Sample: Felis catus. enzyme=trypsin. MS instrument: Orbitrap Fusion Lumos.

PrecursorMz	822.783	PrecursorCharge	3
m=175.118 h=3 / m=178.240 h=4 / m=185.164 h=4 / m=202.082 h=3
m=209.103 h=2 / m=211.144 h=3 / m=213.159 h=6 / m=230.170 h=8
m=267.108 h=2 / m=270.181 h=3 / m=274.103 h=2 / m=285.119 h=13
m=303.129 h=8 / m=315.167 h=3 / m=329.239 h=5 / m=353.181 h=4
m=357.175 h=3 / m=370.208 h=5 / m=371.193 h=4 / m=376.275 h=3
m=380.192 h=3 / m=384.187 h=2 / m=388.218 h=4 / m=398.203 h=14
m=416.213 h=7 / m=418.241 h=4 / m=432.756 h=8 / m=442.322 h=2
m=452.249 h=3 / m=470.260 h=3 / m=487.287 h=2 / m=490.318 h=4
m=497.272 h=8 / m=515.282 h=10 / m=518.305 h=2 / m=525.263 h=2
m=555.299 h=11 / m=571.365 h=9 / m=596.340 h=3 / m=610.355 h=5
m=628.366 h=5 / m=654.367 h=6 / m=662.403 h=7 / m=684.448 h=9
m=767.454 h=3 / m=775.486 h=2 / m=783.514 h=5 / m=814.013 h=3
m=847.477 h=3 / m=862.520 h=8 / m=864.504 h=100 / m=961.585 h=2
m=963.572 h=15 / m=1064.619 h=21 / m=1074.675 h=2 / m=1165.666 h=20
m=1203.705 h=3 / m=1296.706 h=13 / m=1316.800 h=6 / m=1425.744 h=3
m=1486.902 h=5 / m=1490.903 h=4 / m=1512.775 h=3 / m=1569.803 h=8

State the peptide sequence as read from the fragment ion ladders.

The neutral mass is 2465.327 Da for the 3+ precursor at m/z 822.783.

Series: y; read from: C-terminus; start: water plus a proton (19.018):
y1 175.118: +156.100 = R
y 418.241: +243.123 = perhaps R + S (order unknown)
y 555.299: +137.058 = H
y 654.367: +99.068 = V
y 767.454: +113.087 = L/I
y 864.504: +97.050 = P
y 963.572: +99.068 = V
y 1064.619: +101.047 = T
y 1165.666: +101.047 = T
y 1296.706: +131.040 = M
y 1425.744: +129.038 = E
y 1512.775: +87.031 = S
y 1569.803: +57.028 = G
What remains between the final y ion and the whole peptide (MH+)? 896.53 = an open gap

The b series is read from the N-terminus and starts from a proton (1.007):
b 202.082: +201.075 = perhaps N + S (order unknown)
b 303.129: +101.047 = T
b 416.213: +113.084 = L/I
b 515.282: +99.069 = V
b 628.366: +113.084 = L/I

b 628.366 plus y 1569.803 differs from the neutral mass plus two protons by 269.17 = perhaps L/I + R (order unknown)

So far the sequence reads (201.075 Da)TLVL(269.17 Da)GSEMTTVPLVH(243.123 Da)R, with masses in place of the unread parts. Leu and Ile weigh the same, so both are written L.

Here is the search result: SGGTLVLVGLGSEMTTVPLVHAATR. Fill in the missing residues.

The gap of 201.075 is SGG, calculated 201.075.
The gap of 269.17 is VGL, calculated 269.174.
The gap of 243.123 is AAT, calculated 243.122.
Calculated mass 2465.331 Da; observed 2465.327 Da.

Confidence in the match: 99%
Peaks accounted for: 175.118: y1, 185.164: int. LV-CO, 202.082: b3, 209.103: int. HA, 211.144: int. PL, 213.159: int. LV, 270.181: int. LVG, 274.103: int. GSE, 285.119: b4-H2O, 303.129: b4, 315.167: int. GLGS, 388.218: a5, 398.203: b5-H2O, 416.213: b5, 418.241: y4, 432.756: y8 2+, 487.287: a6, 497.272: b6-H2O, 515.282: b6, 518.305: int. PLVHA, 555.299: y5, 610.355: b7-H2O, 628.366: b7, 654.367: y6, 767.454: y7, 847.477: y8-NH3, 864.504: y8, 963.572: y9, 1064.619: y10, 1165.666: y11, 1296.706: y12, 1425.744: y13, 1512.775: y14, 1569.803: y15